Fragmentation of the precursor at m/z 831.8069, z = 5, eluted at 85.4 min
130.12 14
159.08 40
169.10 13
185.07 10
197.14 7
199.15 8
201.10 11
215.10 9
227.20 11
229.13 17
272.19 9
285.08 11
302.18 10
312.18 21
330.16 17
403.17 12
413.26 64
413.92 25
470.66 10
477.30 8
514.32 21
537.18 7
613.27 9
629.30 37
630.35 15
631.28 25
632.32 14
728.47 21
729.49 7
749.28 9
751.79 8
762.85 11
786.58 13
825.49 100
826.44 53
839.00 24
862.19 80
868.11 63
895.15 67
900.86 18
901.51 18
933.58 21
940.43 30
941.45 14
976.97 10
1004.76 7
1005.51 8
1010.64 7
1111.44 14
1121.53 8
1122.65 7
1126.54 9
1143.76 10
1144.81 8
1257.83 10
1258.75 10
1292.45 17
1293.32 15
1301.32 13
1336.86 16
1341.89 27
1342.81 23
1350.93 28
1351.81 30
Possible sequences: {"LLLHLEELQMEHDIRHYDLDSVPMTWDPVDQNPR": "90%"}
Mods: none | Elemental formula: C183H280N50O57S2 | Monoisotopic mass: 4153.9990 Da | Explained intensity: 53% | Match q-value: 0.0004 | Residues the ladder does not order: L3-H4, L5-D18, L19-D20, P23-M24, Q31-N32, P33-R34
Labelled peaks:
159.08	W immonium
199.15	a2
227.20	b2
272.19	y2
413.26	y7++
477.30	b4
514.32	y4
629.30	y5
630.35	y5 iso1
728.47	y6
729.49	y6 iso1
825.49	y7
826.44	y7 iso1
839.00	b20+++
868.11	b21+++
900.86	b22+++
933.58	a8 or b23+++
940.43	y8
941.45	y8 iso1
976.97	b24+++
1010.64	b25+++
1126.54	y9
1143.76	b18++
1257.83	b20++
1301.32	b21++
1341.89	b22-H2O++
1350.93	b22++

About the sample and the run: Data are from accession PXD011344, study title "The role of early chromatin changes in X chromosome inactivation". The sample is from Mus musculus. Sample details: strain: TX1072 female embryonic stem cell line or derived clone; material: embryonic stem cell nuclear extract; extract: anti-FLAG immunoprecipitation, on-bead digest. Digestion protease: trypsin. The instrument was Orbitrap Fusion, and the fragmentation method was HCD. Low-resolution MS/MS; allow 0.5 m/z on fragment masses.